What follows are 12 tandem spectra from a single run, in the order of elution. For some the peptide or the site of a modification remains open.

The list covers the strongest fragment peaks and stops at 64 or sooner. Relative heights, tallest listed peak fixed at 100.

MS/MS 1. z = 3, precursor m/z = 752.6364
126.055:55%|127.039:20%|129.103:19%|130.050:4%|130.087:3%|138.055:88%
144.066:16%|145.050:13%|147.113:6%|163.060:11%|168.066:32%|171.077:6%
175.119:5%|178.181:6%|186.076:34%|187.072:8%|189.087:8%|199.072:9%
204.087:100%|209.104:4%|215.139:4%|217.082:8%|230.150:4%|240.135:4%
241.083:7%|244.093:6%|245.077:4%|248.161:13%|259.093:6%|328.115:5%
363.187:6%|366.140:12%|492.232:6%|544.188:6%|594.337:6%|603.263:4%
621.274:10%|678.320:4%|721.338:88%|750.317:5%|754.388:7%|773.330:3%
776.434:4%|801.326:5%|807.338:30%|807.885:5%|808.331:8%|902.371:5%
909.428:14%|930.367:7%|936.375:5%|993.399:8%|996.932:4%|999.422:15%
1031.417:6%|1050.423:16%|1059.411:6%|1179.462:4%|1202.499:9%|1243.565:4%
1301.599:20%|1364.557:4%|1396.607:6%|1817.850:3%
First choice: ESEDTKEEEEGGEGEEEDTK (99%)
Theoretical neutral mass: 2254.8721 Da
Precursor mass error: +6.8 ppm
Explained intensity: 24%
Protein match: Neurofilament light polypeptide (Nefl, P08551)
Protein positions: 502-521
Order not shown by the fragments: E1-S2, E3-E9
Fragment assignments: 807.338 [y7] | 129.103 [y1-H2O] | 1050.423 [y10] | 248.161 [y2] | 621.274 [y5] | 199.072 [b2-H2O] | 189.087 [a2] | 993.399 [y9] | 217.082 [b2] | 930.367 [b8-H2O] | 147.113 [y1] | 363.187 [y3] | 1059.411 [b9-H2O] | 544.188 [b5-H2O] | 492.232 [y4] | 244.093 [internal EGG] | 801.326 [b7-H2O] | 328.115 [b3-H2O] | 936.375 [y8] | 750.317 [y6] | 603.263 [y5-H2O] | 230.150 [y2-H2O] | 1179.462 [y11] | 130.087 [y1-NH3]

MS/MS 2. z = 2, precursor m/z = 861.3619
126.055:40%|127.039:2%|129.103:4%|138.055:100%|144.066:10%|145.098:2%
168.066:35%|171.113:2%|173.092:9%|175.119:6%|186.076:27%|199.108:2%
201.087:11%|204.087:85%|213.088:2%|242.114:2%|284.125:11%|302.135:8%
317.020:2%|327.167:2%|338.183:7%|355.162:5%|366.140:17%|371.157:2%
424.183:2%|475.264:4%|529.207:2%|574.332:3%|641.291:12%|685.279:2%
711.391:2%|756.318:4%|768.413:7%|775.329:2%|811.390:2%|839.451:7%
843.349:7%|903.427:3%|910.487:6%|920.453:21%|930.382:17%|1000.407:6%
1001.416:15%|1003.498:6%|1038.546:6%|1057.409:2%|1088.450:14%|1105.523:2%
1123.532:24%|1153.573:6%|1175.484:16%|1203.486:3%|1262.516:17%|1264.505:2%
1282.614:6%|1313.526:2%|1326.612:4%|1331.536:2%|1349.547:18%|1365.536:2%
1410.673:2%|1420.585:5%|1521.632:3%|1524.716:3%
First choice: AETASSSSASSDSSQ(deam)YR (95%)
Theoretical neutral mass: 1720.7024 Da
Precursor mass error: +4.0 ppm
Explained intensity: 28%
Order not shown by the fragments: A1-E2, S13-Q15
Fragment assignments: 1349.547 [y13] | 930.382 [y8] | 1262.516 [y12] | 1175.484 [y11] | 1001.416 [y9] | 1088.450 [y10] | 641.291 [y5] | 201.087 [b2] | 284.125 [b3-H2O] | 173.092 [a2] | 302.135 [b3] | 843.349 [y7] | 338.183 [y2] | 175.119 [y1] | 1420.585 [y14] | 355.162 [b4-H2O] | 756.318 [y6] | 1521.632 [y15] | 1331.536 [y13-H2O]

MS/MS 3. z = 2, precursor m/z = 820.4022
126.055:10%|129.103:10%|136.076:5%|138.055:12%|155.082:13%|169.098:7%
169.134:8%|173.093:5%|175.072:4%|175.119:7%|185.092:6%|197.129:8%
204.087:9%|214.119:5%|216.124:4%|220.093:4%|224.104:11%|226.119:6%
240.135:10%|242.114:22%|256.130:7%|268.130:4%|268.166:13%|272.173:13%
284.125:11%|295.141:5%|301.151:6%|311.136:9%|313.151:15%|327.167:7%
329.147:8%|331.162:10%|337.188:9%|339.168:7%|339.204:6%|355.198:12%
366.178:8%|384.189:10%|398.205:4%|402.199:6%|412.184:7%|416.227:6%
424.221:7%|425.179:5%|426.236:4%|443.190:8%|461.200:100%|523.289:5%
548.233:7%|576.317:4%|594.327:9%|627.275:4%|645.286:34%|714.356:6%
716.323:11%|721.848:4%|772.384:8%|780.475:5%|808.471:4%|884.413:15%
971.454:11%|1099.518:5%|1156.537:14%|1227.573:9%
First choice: ASTAAPVASPAAPSPGSSGG (90%)
Theoretical neutral mass: 1638.7849 Da
Precursor mass error: +3.0 ppm
Explained intensity: 64%
Protein match: Synapsin-1 (Syn1, O88935)
Protein positions: 54-73
Order not shown by the fragments: A1-A4, P6-A8, P10-A11, P15-S17, S18-G20
Fragment assignments: 461.200 [y6] | 645.286 [y8] | 242.114 [b3-H2O] | 313.151 [b4-H2O] | 884.413 [y11] | 268.166 [internal APV] | 155.082 [internal PG] | 355.198 [internal PVAS] | 971.454 [y12] | 716.323 [y9] | 240.135 [internal AAP] | 331.162 [b4] | 384.189 [b5-H2O] | 337.188 [internal PAAP] | 329.147 [internal SPGS] | 197.129 [internal PV] | 169.134 [internal PV-CO] | 443.190 [y6-H2O] | 169.098 [internal AP] | 327.167 [internal ASPA] | 256.130 [internal ASP] | 339.168 [internal PSPG] | 548.233 [y7] | 424.221 [internal PAAPS] | 402.199 [b5] | 185.092 [internal SP] | 339.204 [internal AAPV] | 173.093 [internal TA] | 523.289 [internal PVASPA] | 220.093 [y3] | 175.072 [internal SS] | 627.275 [y8-H2O]

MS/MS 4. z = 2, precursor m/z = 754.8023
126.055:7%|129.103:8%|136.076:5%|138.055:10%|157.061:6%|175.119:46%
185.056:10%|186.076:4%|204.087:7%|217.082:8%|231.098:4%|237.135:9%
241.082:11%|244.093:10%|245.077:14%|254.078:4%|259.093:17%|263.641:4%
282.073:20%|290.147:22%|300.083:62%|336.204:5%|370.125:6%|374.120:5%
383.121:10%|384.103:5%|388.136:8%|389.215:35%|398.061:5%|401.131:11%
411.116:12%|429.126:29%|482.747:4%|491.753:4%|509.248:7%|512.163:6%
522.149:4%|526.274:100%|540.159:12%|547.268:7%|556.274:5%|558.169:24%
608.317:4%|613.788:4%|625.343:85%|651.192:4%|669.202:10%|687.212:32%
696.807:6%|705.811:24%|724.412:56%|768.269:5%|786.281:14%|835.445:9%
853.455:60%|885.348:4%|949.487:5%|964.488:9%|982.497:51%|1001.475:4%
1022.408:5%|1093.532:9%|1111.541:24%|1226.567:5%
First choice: S(ph)DDEEEVVHVDR (99%)
Theoretical neutral mass: 1507.5828 Da
Precursor mass error: +4.8 ppm
Explained intensity: 82%
Order not shown by the fragments: S1-D2
Fragment assignments: 526.274 [y4] | 625.343 [y5] | 300.083 [b3-H3PO4] | 853.455 [y7] | 724.412 [y6] | 982.497 [y8] | 175.119 [y1] | 389.215 [y3] | 687.212 [b6-H3PO4] | 429.126 [b4-H3PO4] | 558.169 [b5-H3PO4] | 705.811 [p-H3PO4++] | 1111.541 [y9] | 290.147 [y2] | 259.093 [internal EE] | 245.077 [internal DE] | 786.281 [b7-H3PO4] | 241.082 [internal EE-H2O] | 185.056 [b2-H3PO4] | 964.488 [y8-H2O] | 835.445 [y7-H2O] | 237.135 [internal VH] | 1093.532 [y9-H2O] | 217.082 [internal DE-CO] | 388.136 [internal EEE] | 509.248 [y4-NH3] | 547.268 [y9-H2O++] | 370.125 [internal EEE-H2O] | 1022.408 [b9-H3PO4] | 374.120 [internal DEE] | 556.274 [y9++] | 1226.567 [y10] | 336.204 [internal VVH] | 398.061 [b3] | 231.098 [internal EE-CO] | 482.747 [y8-H2O++] | 613.788 [y10++] | 608.317 [y5-NH3] | 491.753 [y8++] | 885.348 [b8-H3PO4]

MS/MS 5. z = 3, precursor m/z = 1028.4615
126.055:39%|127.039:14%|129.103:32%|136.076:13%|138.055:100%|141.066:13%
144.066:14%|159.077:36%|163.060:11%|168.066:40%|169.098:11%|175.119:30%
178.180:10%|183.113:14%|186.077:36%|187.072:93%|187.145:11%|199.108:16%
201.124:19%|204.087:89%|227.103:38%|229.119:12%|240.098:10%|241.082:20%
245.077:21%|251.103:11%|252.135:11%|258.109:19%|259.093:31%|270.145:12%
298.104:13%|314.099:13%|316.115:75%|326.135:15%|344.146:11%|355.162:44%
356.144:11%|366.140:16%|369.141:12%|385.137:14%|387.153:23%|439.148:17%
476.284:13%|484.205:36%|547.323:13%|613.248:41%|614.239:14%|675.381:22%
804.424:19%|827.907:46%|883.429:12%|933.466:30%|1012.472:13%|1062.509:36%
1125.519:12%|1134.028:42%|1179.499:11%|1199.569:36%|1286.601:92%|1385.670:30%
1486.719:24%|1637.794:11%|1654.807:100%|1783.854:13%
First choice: GEEVDQ(deam)SAPEQEQ(deam)PATVSHEEEQASTIR (60%) or GEEVDQSAPEQEQ(deam)PATVSHEEEQASTIR as its M+1 isotope (15%) or GEEVDQ(deam)SAPEQ(deam)EQPATVSHEEEQASTIR (15%)
Protein match: Band 4.1-like protein 3 (Epb41l3, Q9WV92)
Protein positions: 750-777
Fragment assignments, assuming the first: 1654.807 [y15] | 187.072 [b2] | 1286.601 [y11] | 316.115 [b3] | 827.907 [y15++] | 355.162 [internal PEQ] | 1134.028 [y20++] | 613.248 [internal PEQEQ(deam)] | 227.103 [internal PE] | 1062.509 [y9] | 484.205 [internal PEQE] | 1199.569 [y10] | 159.077 [a2] | 259.093 [internal EE] | 933.466 [y8] | 175.119 [y1] | 1385.670 [y12] | 1486.719 [y13] | 387.153 [internal EQE] | 675.381 [y6] | 245.077 [internal DQ(deam)] | 241.082 [internal EE-H2O] | 804.424 [y7] | 201.124 [internal TV] | 258.109 [internal EQ] | 199.108 [internal PE-CO] | 326.135 [internal EVD-H2O] | 183.113 [internal TV-H2O] | 298.104 [b3-H2O] | 1012.472 [y18-NH3++] | 476.284 [y4] | 547.323 [y5] | 1783.854 [y16] | 883.429 [y16-H2O++] | 1125.519 [y20-NH3++] | 229.119 [internal EV] | 369.141 [internal EQE-H2O] | 270.145 [internal PAT] | 252.135 [internal PAT-H2O] | 344.146 [internal EVD] | 356.144 [internal EQ(deam)P] | 169.098 [internal AP] | 1637.794 [y15-NH3] | 240.098 [internal EQ-H2O]

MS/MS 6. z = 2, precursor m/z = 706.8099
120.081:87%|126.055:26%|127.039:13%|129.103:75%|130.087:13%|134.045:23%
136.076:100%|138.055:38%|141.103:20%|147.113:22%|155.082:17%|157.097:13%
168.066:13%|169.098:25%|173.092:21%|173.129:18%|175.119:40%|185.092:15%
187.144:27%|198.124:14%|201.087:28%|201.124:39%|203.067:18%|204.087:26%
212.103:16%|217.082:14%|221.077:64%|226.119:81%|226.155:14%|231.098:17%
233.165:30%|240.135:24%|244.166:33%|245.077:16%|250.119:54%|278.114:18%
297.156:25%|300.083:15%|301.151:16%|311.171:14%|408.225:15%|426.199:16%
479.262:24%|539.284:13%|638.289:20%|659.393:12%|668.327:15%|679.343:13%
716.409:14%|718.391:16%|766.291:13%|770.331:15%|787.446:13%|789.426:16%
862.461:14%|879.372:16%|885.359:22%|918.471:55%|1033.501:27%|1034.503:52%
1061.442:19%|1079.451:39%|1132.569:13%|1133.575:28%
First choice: EALKDEYDDLSD (80%)
Fragment assignments: 136.076 [imm(Y)] | 221.077 [y2] | 1079.451 [b9] | 201.087 [b2] | 134.045 [y1] | 173.092 [a2] | 1061.442 [b9-H2O] | 203.067 [y2-H2O] | 668.327 [b6-H2O] | 539.284 [b5-H2O]

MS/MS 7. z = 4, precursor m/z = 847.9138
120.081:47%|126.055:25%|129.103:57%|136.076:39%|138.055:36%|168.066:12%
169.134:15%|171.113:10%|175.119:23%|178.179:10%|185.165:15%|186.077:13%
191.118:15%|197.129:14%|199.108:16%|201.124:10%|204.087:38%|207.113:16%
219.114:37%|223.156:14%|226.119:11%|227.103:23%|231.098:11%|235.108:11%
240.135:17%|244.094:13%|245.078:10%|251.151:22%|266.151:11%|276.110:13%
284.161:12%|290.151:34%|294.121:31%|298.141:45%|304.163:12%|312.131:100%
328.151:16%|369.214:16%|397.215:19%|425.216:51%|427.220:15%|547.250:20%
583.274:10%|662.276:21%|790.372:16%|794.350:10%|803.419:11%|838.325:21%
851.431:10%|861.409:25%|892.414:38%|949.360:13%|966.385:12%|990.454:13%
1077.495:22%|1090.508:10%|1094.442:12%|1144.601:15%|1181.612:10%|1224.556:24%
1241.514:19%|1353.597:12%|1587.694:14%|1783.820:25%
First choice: SSHLPTEVTEKPQ(deam)AVPVSFEFSEAKDENER (90%)
Theoretical neutral mass: 3387.6107 Da
Precursor mass error: +4.6 ppm
Explained intensity: 46%
Protein match: Microtubule-associated protein 1B (Map1b, P14873)
Protein positions: 1340-1369
Order not shown by the fragments: S1-H3, P5-V8, T9-K11, P12-V15, P16-V17, S18-F19, F21-S22, E27-N28
Fragment assignments: 312.131 [b3] | 425.216 [b4] | 120.081 [imm(F)] | 298.141 [internal PQ(deam)A] | 892.414 [y15++] | 294.121 [b3-H2O] | 1783.820 [y15] | 861.409 [y7] | 1224.556 [y10] | 175.119 [y1] | 662.276 [y5] | 547.250 [y4] | 790.372 [y6] | 328.151 [internal PTE] | 427.220 [internal PTEV] | 1587.694 [y13] | 990.454 [y8] | 284.161 [internal PVS] | 1353.597 [y11] | 304.163 [y2] | 803.419 [b15++] | 266.151 [internal PVS-H2O] | 794.350 [y13++] | 851.431 [b8] | 1090.508 [y19++]

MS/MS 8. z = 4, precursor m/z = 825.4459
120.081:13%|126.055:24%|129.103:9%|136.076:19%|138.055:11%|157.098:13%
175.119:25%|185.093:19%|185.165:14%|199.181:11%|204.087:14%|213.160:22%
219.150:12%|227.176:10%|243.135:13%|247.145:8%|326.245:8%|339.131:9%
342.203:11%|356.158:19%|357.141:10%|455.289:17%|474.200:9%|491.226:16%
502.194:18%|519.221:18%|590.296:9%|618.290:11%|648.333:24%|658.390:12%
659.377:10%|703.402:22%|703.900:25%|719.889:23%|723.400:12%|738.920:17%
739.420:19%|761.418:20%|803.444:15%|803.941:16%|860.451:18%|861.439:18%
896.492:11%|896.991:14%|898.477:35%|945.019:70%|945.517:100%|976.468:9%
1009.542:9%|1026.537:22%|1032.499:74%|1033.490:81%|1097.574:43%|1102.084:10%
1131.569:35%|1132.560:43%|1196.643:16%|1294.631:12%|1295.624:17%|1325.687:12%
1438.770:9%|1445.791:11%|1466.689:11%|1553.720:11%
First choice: ILAAQAQLSAQGGAQPSVEAPAPPRPTATQ(deam)LTR as its M+1 isotope (35%) or ILAAQ(deam)AQLSAQGGAQPSVEAPAPPRPTATQ(deam)LTR (20%) or ILAAQAQ(deam)LSAQGGAQPSVEAPAPPRPTATQ(deam)LTR (15%) or ILAAQAQLSAQ(deam)GGAQPSVEAPAPPRPTATQ(deam)LTR (15%)
Protein match: Mitochondrial glutamate carrier 1 (Slc25a22, Q9D6M3)
Protein positions: 143-175
Fragment assignments, assuming the first: 945.517 [y18++] | 175.119 [y1] | 703.900 [y13++] | 739.420 [y14++] | 803.941 [y15++] | 1196.643 [b25-H2O++] | 896.991 [y17++] | 199.181 [a2] | 227.176 [b2] | 1102.084 [y22++] | 1009.542 [y19++]

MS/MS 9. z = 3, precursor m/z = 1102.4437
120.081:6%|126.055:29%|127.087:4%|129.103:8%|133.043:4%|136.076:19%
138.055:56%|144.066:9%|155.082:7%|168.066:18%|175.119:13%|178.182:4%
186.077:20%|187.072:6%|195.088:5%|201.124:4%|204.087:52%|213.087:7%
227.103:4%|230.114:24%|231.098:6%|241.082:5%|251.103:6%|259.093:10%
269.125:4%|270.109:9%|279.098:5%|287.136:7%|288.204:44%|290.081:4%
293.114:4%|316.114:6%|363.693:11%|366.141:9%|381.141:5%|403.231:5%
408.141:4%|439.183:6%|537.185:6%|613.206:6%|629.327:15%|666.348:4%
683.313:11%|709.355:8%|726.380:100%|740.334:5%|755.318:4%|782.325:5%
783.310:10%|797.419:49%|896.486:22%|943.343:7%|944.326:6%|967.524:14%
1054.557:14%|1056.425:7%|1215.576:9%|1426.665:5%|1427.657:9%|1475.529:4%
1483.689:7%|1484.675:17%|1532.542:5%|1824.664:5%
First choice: QC(cam)EEGLC(cam)VC(cam)EEGY(ph)QGPDC(cam)SAVAPPEDLR (90%)
Theoretical neutral mass: 3304.2818 Da
Precursor mass error: +8.3 ppm
Explained intensity: 50%
Protein match: Tenascin-R (TNR, Q92752)
Protein positions: 306-333
Order not shown by the fragments: Q1-Q14, P16-C18, P24-E25
Fragment assignments: 726.380 [y6] | 797.419 [y7] | 288.204 [y2] | 896.486 [y8] | 136.076 [imm(Y)] | 629.327 [y5] | 967.524 [y9] | 1054.557 [y10] | 175.119 [y1] | 363.693 [y6++] | 259.093 [internal EE] | 270.109 [internal GPD] | 709.355 [y6-NH3] | 155.082 [internal GP] | 213.087 [internal PD] | 1483.689 [y14] | 439.183 [internal PPED] | 187.072 [internal EG] | 316.114 [internal EEG] | 231.098 [internal EE-CO] | 403.231 [y3] | 241.082 [internal EE-H2O] | 1426.665 [y13] | 290.081 [internal C(cam)E] | 227.103 [internal PE] | 133.043 [imm(C(cam))] | 127.087 [internal GP-CO]

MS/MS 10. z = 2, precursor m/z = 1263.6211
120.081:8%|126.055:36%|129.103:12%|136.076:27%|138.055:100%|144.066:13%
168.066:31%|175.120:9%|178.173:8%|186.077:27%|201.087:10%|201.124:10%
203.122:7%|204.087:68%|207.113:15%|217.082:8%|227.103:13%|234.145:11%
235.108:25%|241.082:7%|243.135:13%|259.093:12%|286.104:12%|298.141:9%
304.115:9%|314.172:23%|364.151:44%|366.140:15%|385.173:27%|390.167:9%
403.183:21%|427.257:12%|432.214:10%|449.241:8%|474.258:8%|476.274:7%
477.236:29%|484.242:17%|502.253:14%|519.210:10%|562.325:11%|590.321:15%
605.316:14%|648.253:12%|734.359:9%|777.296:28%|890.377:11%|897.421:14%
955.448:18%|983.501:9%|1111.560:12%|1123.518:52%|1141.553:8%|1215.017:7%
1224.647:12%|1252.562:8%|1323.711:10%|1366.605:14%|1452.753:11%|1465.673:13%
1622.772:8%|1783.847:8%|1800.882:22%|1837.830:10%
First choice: YAELLVSQ(deam)GVVNQ(deam)PEYEEEISK (70%) or YAELLVSQGVVNQ(deam)PEYEEEISK as its M+1 isotope (20%)
Either deamidation, or the instrument picked a heavier isotope.
Fragment assignments, assuming the first: 1123.518 [y9] | 364.151 [b3] | 477.236 [b4] | 777.296 [internal PEYEEE] | 136.076 [imm(Y)] | 235.108 [b2] | 314.172 [internal AEL] | 590.321 [b5] | 207.113 [a2] | 1366.605 [y11] | 605.316 [y5] | 897.421 [y7] | 1465.673 [y12] | 129.103 [y1-H2O] | 648.253 [internal PEYEE] | 427.257 [internal AELL] | 562.325 [a5] | 234.145 [y2] | 1837.830 [y16] | 519.210 [internal Q(deam)PEY] | 734.359 [y6] | 390.167 [internal PEY] | 449.241 [a4] | 1252.562 [y10] | 476.274 [y4]

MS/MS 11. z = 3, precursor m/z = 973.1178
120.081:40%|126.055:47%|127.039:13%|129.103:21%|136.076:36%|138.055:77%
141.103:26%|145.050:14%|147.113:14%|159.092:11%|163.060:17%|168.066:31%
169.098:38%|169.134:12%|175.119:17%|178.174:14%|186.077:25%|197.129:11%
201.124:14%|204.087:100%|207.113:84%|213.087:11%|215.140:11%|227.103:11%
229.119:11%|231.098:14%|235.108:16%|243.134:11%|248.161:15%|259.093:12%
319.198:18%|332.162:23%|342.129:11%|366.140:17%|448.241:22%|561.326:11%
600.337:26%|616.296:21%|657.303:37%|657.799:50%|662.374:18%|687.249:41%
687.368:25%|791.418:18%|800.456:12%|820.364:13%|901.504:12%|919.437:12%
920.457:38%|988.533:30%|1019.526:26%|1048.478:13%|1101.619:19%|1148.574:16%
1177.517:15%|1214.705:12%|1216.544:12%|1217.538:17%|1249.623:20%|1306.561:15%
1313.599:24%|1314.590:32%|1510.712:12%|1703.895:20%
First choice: SFPAYYTSHVQ(deam)EEQTEVEETIEATK (45%) or SFPAYYTSHVQEEQ(deam)TEVEETIEATK (40%) or SFPAYYTSHVQEEQTEVEETIEATK as its M+1 isotope (10%)
Protein match: Neurofilament light polypeptide (Nefl, P08551)
Protein positions: 439-463
Fragment assignments, assuming the first: 207.113 [a2] | 120.081 [imm(F)] | 920.457 [y8] | 136.076 [imm(Y)] | 1019.526 [y9] | 332.162 [b3] | 448.241 [y4] | 129.103 [y1-H2O] | 1249.623 [y11] | 319.198 [y3] | 791.418 [y7] | 662.374 [y6] | 1148.574 [y10] | 235.108 [b2] | 248.161 [y2] | 147.113 [y1] | 561.326 [y5]

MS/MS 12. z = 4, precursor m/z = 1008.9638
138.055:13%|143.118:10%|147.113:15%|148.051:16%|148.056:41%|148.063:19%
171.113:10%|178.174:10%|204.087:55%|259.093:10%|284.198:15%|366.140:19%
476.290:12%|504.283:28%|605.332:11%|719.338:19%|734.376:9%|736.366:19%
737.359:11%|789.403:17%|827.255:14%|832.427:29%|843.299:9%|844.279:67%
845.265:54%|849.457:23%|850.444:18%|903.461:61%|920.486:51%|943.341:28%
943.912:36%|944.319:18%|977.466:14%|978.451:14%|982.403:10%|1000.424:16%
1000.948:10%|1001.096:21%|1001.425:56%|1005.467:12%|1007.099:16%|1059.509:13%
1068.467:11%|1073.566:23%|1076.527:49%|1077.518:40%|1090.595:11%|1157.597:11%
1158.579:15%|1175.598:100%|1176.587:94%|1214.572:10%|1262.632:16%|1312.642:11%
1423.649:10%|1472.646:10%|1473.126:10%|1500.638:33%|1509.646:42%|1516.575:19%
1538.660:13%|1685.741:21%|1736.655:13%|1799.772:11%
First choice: GILGYTEDQVVSC(cam)DFN(-nh3)SNSHSSTFDAGAGIALNDNFVK (15%) or GILGYTEDQVVSC(cam)DFNSN(-nh3)SHSSTFDAGAGIALNDNFVK (15%)
These differ only in where the modification sits.
Fragment assignments, assuming the first: 1175.598 [b11] | 903.461 [y8-NH3] | 920.486 [y8] | 1076.527 [b10] | 1500.638 [b29++] | 832.427 [y7-NH3] | 504.283 [b5] | 849.457 [y7] | 1073.566 [y10-NH3] | 736.366 [y6] | 719.338 [y6-NH3] | 1262.632 [b12] | 147.113 [y1] | 1158.579 [b11-NH3] | 284.198 [b3] | 977.466 [b9] | 1059.509 [b10-NH3] | 476.290 [a5] | 1090.595 [y10] | 1157.597 [b11-H2O] | 605.332 [b6] | 143.118 [a2] | 171.113 [b2] | 734.376 [b7]

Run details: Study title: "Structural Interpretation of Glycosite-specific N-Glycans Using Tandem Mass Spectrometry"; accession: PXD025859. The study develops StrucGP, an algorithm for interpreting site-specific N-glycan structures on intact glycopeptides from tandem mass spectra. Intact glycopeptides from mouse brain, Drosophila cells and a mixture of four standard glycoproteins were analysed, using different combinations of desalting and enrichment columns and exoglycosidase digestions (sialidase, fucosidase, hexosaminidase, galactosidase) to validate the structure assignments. Proteins reduced (DTT), alkylated (iodoacetamide), trypsin digested twice, desalted on C18/HLB; intact glycopeptides enriched by Oasis MAX and/or ZIC-HILIC in different orders; some treated with exoglycosidases; LC-MS/MS on Orbitrap Fusion Lumos with stepped collision energy. Digestion of the proteins employed trypsin. MS instrument: Orbitrap Fusion Lumos | fragmentation: HCD.